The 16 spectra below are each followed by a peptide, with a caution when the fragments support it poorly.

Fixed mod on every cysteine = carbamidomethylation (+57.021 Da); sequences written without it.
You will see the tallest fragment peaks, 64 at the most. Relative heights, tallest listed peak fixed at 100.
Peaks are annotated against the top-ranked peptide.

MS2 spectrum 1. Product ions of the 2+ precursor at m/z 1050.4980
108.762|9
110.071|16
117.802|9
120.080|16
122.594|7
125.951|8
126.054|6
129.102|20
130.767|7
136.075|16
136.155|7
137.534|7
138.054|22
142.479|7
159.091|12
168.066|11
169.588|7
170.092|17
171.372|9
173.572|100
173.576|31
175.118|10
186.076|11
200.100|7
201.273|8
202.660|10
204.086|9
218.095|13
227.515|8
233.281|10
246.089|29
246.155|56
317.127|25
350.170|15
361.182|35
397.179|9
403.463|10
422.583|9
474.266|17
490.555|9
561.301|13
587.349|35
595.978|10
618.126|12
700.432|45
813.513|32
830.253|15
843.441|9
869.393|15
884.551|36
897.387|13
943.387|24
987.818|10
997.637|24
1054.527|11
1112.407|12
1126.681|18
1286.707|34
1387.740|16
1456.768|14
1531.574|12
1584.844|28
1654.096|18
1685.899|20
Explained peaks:
175.118 y1
218.095 a2
246.089 b2
246.155 y2
317.127 b3
361.182 y3
474.266 y4
587.349 y5
700.432 y6
813.513 y7
843.441 y16-H3PO4^2+
884.551 y8
997.637 y9
1126.681 y10
1286.707 y11
1456.768 y13-H3PO4
1584.844 y15-H3PO4
Best hit: NMATGAS(+79.97)TCELAILLIDAR, highly likely
Order taken from the database: N1-M2, T4-T8

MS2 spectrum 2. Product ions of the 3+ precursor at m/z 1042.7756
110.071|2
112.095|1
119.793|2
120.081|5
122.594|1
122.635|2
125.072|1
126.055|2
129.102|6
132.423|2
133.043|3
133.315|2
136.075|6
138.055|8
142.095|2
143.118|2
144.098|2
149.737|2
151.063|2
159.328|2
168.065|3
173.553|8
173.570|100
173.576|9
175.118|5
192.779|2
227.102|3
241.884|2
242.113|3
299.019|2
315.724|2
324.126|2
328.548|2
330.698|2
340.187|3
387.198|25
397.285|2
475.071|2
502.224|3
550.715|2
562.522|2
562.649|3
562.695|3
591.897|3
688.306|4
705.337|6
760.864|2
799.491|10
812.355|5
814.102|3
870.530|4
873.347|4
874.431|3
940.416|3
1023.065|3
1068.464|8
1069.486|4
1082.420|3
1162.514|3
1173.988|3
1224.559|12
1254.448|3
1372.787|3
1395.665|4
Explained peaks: no assignments
Best hit: no reliable match

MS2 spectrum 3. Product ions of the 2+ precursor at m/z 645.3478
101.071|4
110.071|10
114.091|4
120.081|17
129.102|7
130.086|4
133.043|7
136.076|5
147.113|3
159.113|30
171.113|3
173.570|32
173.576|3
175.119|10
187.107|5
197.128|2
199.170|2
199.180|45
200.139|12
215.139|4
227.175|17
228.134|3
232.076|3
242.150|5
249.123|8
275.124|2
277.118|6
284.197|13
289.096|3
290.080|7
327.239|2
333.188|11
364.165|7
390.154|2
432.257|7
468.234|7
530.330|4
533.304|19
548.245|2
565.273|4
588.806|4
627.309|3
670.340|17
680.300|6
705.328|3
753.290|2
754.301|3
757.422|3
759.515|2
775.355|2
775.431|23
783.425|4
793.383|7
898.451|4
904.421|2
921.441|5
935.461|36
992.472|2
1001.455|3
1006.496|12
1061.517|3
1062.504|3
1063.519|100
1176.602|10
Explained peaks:
133.043 C(cam) immonium
171.113 int. LG
175.119 y1
197.128 int. LT-H2O
199.180 a2
215.139 int. LT
227.175 b2
232.076 int. AC
242.150 int. LGA
284.197 b3
289.096 int. GAC
290.080 int. CE
333.188 y3
432.257 y4
468.234 y8^2+
533.304 y5
588.806 y11^2+
757.422 y7-H2O
775.431 y7
935.461 y8
1006.496 y9
1063.519 y10
1176.602 y11
Best hit: ILGACELTVGTR, almost certain
Order taken from the database: E6-L7, G10-T11

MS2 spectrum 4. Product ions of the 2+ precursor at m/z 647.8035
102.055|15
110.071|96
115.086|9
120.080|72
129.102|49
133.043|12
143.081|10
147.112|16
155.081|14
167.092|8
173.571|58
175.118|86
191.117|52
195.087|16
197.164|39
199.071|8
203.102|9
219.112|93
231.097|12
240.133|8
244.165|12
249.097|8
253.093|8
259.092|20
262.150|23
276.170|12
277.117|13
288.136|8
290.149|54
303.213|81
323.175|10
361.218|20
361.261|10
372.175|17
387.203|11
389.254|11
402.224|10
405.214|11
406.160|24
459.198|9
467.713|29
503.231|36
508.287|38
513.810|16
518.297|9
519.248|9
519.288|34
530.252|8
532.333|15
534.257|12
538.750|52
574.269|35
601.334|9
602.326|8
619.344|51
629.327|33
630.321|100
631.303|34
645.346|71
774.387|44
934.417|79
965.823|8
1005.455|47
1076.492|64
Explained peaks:
102.055 E immonium
110.071 H immonium
115.086 int. AA-CO
120.080 F immonium
133.043 C(cam) immonium
143.081 int. AA
175.118 y1
191.117 a2
219.112 b2
262.150 y2
290.149 b3
323.175 y5^2+
361.218 y3
459.198 y7-NH3^2+
503.231 y8^2+
508.287 y4
538.750 y9^2+
574.269 y10^2+
645.346 y5
774.387 y6
1005.455 y8
1076.492 y9
Best hit: FAAACEHFVSR, almost certain
Order taken from the database: A4-C5

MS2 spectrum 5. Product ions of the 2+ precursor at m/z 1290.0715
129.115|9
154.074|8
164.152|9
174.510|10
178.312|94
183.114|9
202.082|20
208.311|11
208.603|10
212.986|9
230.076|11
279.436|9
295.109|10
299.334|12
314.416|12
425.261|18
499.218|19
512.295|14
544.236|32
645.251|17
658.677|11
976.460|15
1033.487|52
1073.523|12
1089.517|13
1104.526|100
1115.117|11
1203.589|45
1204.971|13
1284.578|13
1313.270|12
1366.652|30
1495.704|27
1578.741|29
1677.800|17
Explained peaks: no assignments
Best hit: no reliable match

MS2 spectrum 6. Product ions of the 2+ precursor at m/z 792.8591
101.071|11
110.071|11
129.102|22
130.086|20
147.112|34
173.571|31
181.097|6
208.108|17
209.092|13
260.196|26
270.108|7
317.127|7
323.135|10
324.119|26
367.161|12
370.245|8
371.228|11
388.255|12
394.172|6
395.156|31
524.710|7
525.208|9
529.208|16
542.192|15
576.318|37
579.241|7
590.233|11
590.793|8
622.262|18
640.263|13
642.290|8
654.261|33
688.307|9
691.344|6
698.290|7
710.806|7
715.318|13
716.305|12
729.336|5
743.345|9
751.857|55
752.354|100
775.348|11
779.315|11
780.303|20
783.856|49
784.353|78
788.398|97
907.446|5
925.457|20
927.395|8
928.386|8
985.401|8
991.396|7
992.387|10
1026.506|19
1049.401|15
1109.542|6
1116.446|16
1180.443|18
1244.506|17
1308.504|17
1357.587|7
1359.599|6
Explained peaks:
101.071 a1
110.071 H immonium
129.102 y1-H2O
130.086 y1-NH3
147.112 y1
208.108 b2-H2O
209.092 b2-NH3
260.196 y2
270.108 int. PDG
317.127 int. GMQ
323.135 b3-H2O
324.119 b3-NH3
370.245 y3-H2O
371.228 y3-NH3
388.255 y3
394.172 b4-H2O
395.156 b4-NH3
524.710 b10-H2O^2+
525.208 b10-NH3^2+
529.208 int. PDGMQ
542.192 b5-NH3
576.318 y5
590.233 b11-H2O^2+
642.290 int. PDGMQI
654.261 b12-H2O^2+
691.344 y6
710.806 b13-H2O^2+
779.315 b7-H2O
780.303 b7-NH3
783.856 prec-H2O^2+
784.353 prec-NH3^2+
788.398 y7
907.446 y8-H2O
925.457 y8
991.396 b9-H2O
992.387 b9-NH3
1026.506 y9
1049.401 b10-NH3
1109.542 y10-CH4SO
1180.443 b11-NH3
1308.504 b12-NH3
1359.599 y12
Best hit: QPDAM(+15.99)THPDGMQIK, almost certain
Order taken from the database: Q1-P2, D3-M5, G10-M11

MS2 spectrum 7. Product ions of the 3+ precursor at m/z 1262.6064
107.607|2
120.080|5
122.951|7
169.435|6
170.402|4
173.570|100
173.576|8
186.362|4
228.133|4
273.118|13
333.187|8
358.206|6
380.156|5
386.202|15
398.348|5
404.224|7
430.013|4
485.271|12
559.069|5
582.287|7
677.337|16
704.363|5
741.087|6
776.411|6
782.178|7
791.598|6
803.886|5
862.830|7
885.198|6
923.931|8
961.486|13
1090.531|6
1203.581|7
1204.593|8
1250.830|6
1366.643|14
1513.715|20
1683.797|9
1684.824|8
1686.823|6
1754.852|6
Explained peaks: no assignments
Best hit: no confident match

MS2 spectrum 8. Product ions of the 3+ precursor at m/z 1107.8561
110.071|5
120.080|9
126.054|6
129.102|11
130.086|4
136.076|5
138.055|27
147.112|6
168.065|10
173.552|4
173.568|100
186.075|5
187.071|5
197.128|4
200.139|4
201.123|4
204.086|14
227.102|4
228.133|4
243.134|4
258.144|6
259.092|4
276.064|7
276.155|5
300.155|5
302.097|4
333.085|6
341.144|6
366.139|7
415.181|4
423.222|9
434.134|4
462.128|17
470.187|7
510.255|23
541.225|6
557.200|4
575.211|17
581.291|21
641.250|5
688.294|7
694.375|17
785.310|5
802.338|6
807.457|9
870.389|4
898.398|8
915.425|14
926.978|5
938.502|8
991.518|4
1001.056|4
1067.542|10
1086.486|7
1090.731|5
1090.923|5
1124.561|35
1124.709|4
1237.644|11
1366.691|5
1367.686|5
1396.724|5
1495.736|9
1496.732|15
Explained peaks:
120.080 F immonium
129.102 y1-H2O
130.086 y1-NH3
147.112 y1
187.071 int. GE
200.139 int. IN-CO
201.123 int. SI
227.102 int. PE
228.133 int. IN
243.134 int. EI
258.144 y2-H2O
259.092 int. EE
276.064 b2
276.155 y2
300.155 int. GEI
302.097 int. DGE
333.085 b3
341.144 int. NPE
415.181 int. DGEI
423.222 y3
434.134 a4
462.128 b4
470.187 int. PENE
510.255 y4
541.225 int. PENEA
557.200 b5-H2O
575.211 b5
581.291 y5
688.294 b6
694.375 y6
785.310 b7-NH3
802.338 b7
807.457 y7
898.398 b8-NH3
915.425 b8
938.502 y8
1067.542 y9
1086.486 b10
1124.561 y10
1237.644 y11
1366.691 y12
1367.686 y12 M+1
1495.736 y13
1496.732 y13 M+1
Best hit: CDGEIINIGNPENEASIEELGEMLLASFEK, almost certain
Order taken from the database: C1-D2, G9-N10, P11-I17

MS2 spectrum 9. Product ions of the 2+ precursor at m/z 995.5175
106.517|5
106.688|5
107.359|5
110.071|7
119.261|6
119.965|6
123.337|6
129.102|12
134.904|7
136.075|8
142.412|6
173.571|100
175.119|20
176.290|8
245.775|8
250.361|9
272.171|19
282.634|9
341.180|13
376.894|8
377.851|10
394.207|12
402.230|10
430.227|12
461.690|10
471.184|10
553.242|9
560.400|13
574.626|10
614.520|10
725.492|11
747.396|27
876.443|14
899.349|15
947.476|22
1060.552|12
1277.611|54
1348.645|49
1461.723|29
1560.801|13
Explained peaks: no assignments
Best hit: unknown

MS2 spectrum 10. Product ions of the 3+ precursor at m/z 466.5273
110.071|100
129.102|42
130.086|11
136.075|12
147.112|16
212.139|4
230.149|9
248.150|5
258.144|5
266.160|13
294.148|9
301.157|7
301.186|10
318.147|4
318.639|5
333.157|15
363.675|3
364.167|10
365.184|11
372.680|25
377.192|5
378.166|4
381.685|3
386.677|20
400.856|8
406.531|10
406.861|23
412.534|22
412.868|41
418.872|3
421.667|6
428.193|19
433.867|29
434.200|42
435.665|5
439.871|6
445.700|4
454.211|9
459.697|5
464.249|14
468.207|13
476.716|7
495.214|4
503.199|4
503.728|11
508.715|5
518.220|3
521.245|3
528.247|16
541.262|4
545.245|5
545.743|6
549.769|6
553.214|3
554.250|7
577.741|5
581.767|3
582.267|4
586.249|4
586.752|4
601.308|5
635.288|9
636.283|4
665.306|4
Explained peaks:
110.071 H immonium
129.102 y1-H2O
130.086 y1-NH3
136.075 Y immonium
147.112 y1
230.149 y2-CH4SO
248.150 b2-H2O
258.144 int. KE
266.160 b2
294.148 y2
301.157 y5-CH4SO^2+
301.186 y3-CH4SO
318.147 b6-H3PO4^2+
333.157 y5^2+
365.184 y3
377.192 b3-H2O
386.677 b7-H3PO4^2+
433.867 prec-H3PO4^3+
434.200 prec-H3PO4^3+ M+1
435.665 b7^2+
464.249 y4-CH4SO
468.207 b8-H3PO4^2+
503.728 b9-H3PO4^2+
521.245 b5-H3PO4
528.247 y4
581.767 y10-H3PO4^2+
582.267 y10-H3PO4^2+ M+1
601.308 y5-CH4SO
635.288 b6-H3PO4
636.283 b6-H3PO4 M+1
665.306 y5
Best hit: HKES(+79.97)GNHYAM(+15.99)K, almost certain
Order taken from the database: H1-K2, E3-N6

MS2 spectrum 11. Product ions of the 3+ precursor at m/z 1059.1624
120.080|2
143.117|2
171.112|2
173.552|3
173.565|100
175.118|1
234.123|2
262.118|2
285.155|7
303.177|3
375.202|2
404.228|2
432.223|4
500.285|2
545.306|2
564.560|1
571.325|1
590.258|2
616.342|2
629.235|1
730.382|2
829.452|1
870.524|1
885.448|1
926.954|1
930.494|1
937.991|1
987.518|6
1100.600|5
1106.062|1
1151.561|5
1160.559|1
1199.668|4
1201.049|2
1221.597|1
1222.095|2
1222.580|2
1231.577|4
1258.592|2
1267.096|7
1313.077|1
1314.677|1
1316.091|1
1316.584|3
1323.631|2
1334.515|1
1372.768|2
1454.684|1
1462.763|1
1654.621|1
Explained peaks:
120.080 F immonium
143.117 a2
171.112 b2
175.118 y1
285.155 b3
303.177 y2
375.202 int. INF
404.228 a4
432.223 b4
545.306 b5
616.342 b6
730.382 y6
829.452 y7
930.494 y8
937.991 y16^2+
987.518 y9
1100.600 y10
1151.561 y20-H3PO4^2+
1199.668 y11
1231.577 b22-H3PO4^2+
1267.096 b23-H3PO4^2+
1316.091 b23^2+
1316.584 b23^2+ M+1
1323.631 b24-H3PO4^2+
Best hit: GINFIACPTCS(+79.97)RQEFDVIGTVNALEQR, about even; GINFIACPT(+79.97)CSRQEFDVIGTVNALEQR, less likely

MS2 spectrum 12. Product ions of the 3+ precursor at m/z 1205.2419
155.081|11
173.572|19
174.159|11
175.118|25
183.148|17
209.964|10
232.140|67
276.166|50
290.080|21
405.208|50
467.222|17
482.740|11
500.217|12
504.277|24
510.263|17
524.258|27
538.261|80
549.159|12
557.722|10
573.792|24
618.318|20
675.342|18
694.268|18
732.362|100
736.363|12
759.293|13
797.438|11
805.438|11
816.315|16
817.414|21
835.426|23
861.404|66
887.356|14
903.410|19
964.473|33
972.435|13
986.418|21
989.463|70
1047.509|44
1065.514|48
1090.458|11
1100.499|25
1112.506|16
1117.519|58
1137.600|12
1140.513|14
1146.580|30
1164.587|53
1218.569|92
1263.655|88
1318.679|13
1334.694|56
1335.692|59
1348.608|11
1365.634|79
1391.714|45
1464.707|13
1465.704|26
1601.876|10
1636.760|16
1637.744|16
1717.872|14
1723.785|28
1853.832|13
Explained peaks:
155.081 int. GP
175.118 y1
276.166 y2
290.080 int. CE
405.208 y3
467.222 b4
482.740 b9^2+
500.217 int. PLCE
504.277 y4
510.263 a5
524.258 b10-H2O^2+
538.261 b5
573.792 b11-H2O^2+
618.318 y5
675.342 y6
732.362 y7
736.363 b7
817.414 b8-H2O
835.426 b8
861.404 y8
964.473 b9
972.435 y9-NH3
989.463 y9
1047.509 b10-H2O
1065.514 b10
1100.499 y10-NH3
1117.519 y10
1140.513 y21^2+
1146.580 b11-H2O
1164.587 b11
1218.569 y11
1263.655 b12
1334.694 b13
1335.692 b13 M+1
1348.608 y12-NH3
1365.634 y12
1391.714 b14
1464.707 y13
1636.760 y15
1637.744 y15 M+1
1723.785 y16
Best hit: SLEHAPTVETVVAGPLCESGDVFTQQEGGNVETR, almost certain
Order taken from the database: S1-H4, P6-T7, P15-E18, G20-D21

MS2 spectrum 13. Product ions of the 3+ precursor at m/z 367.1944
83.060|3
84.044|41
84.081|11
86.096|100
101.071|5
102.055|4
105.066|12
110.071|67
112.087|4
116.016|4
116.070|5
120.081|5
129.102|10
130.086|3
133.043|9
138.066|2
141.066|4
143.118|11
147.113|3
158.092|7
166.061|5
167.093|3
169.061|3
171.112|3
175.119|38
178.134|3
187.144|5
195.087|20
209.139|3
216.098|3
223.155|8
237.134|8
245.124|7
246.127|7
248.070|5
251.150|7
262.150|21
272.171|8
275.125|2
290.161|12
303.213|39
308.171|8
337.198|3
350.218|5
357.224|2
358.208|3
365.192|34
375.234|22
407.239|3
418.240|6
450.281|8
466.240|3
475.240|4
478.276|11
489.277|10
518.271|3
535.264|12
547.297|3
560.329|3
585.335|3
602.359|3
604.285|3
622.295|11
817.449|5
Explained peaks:
86.096 L/I immonium
110.071 H immonium
112.087 R-NH3 immonium
133.043 C(cam) immonium
143.118 int. GL-CO
158.092 y1-NH3
167.093 a2
171.112 int. GL
175.119 y1
195.087 b2
245.124 y2-NH3
248.070 int. SC
262.150 y2
290.161 b3-H2O
308.171 b3
337.198 a4
357.224 y3-H2O
358.208 y3-NH3
365.192 b4
375.234 y3
450.281 a5
478.276 b5
535.264 y4
547.297 b6-H2O
604.285 y5-H2O
622.295 y5
Best hit: HGLGISCLSR, almost certain
Order taken from the database: H1-G2

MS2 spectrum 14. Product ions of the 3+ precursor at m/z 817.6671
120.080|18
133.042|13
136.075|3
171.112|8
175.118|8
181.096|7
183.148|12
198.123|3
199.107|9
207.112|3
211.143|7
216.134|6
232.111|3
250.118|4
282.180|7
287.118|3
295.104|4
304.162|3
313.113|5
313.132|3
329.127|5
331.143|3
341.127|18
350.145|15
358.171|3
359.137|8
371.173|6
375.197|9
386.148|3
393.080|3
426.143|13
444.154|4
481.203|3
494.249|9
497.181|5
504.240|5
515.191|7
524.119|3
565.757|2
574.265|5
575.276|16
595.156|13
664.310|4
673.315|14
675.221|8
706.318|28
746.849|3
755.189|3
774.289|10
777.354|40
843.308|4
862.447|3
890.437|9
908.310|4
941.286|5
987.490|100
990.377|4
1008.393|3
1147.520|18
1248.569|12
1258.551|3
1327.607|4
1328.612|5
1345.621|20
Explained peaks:
120.080 F immonium
133.042 C(cam) immonium
171.112 int. PT-CO
175.118 y1
181.096 int. PT-H2O
183.148 int. PL-CO
199.107 int. PT
211.143 int. PL
282.180 int. PLA
304.162 y2
313.113 b3-H3PO4
331.143 int. ACV
341.127 int. PTC-H2O
358.171 y3-NH3
359.137 int. PTC
371.173 int. CPL
375.197 y3
393.080 b3-H2O
444.154 b4-H3PO4
494.249 y9^2+
504.240 y4
515.191 b5-H3PO4
524.119 b4-H2O
565.757 y10-NH3^2+
574.265 y10^2+
575.276 y5
595.156 b5-H2O
664.310 y12-H2O^2+
673.315 y12^2+
675.221 b6-H3PO4
706.318 y6
746.849 y13^2+
755.189 b6-H2O
774.289 b7-H3PO4
777.354 y7
890.437 y8
941.286 b8-H2O
987.490 y9
1008.393 b9-H3PO4
1147.520 y10
1248.569 y11
1327.607 y12-H2O
1328.612 y12-H2O M+1
1345.621 y12
Best hit: ENS(+79.97)MACVSFPTCPLAMAEAER, almost certain
Order taken from the database: E1-S8

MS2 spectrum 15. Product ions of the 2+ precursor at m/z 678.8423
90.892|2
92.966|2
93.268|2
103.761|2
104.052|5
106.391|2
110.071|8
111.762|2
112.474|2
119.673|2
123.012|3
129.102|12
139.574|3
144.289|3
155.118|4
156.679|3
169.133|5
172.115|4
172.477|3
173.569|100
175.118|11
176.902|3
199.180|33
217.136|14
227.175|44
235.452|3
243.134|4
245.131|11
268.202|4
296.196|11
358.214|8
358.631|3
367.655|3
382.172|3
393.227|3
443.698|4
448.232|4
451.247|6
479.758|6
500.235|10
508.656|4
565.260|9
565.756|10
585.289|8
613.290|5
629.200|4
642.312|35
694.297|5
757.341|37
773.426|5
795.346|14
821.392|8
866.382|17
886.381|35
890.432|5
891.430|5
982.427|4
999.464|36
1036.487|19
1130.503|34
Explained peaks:
104.052 M immonium
110.071 H immonium
175.118 y1
199.180 a2
217.136 int. LM-CO
227.175 b2
243.134 int. LE
245.131 int. LM
358.214 b3
443.698 y7^2+
448.232 y3
500.235 y8^2+
565.756 y9^2+
585.289 y4
613.290 y10-H2O^2+
642.312 y5
757.341 y6
886.381 y7
891.430 b8-H2O
999.464 y8
1130.503 y9
Best hit: LLMLEDGHCLR, almost certain
Order taken from the database: C9-L10

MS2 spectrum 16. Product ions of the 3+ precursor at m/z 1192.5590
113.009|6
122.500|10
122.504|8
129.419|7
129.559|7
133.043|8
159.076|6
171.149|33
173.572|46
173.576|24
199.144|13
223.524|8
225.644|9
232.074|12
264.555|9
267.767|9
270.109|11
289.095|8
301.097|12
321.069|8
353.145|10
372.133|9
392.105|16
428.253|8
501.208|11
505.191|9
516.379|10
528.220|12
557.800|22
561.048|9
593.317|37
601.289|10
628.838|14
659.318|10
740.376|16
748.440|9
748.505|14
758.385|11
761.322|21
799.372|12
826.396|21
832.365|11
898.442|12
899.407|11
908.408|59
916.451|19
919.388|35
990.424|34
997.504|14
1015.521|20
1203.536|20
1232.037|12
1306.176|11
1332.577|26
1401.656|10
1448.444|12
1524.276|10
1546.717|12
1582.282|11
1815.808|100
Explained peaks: no assignments
Best hit: none found

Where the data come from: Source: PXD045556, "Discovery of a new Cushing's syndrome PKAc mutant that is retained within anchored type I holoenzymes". The study covers Escherichia coli and Homo sapiens.